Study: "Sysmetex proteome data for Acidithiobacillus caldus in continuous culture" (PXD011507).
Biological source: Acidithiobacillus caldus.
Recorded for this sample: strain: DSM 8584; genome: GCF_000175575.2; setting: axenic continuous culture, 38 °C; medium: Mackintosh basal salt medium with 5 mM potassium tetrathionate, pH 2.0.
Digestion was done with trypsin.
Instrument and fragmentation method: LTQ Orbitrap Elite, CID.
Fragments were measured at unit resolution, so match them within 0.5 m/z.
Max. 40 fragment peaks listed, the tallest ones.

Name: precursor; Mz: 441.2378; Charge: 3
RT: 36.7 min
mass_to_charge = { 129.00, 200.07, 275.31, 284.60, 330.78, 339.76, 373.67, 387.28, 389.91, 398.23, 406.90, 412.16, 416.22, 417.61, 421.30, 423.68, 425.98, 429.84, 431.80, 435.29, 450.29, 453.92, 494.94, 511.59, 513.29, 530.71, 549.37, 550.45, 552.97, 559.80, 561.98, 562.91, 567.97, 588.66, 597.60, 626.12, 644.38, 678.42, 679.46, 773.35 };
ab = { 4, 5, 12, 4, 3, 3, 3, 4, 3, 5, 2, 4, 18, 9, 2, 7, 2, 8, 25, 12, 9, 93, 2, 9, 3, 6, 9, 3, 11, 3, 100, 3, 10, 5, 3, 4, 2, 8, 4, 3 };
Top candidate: AKTDPMEVFRK, probability 99%
Formula: C58H96N16O17S; Calculated monoisotopic mass: 1320.6860 Da; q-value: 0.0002; Protein's organism: Acidithiobacillus caldus; Measured neutral mass: 1320.692 Da
Peak annotations: 200.07 b2, 275.31 y4^2, 339.76 y5^2, 387.28 b7^2, 398.23 b4-18, 416.22 b4, 417.61 y10^3, 435.29 parent-18^3, 450.29 y3, 453.92 y7^2, 511.59 y8^2, 513.29 b5, 549.37 y4, 550.45 y4 13C, 552.97 y9-18^2, 561.98 y9^2, 644.38 b6, 678.42 y5, 679.46 y5 13C, 773.35 b7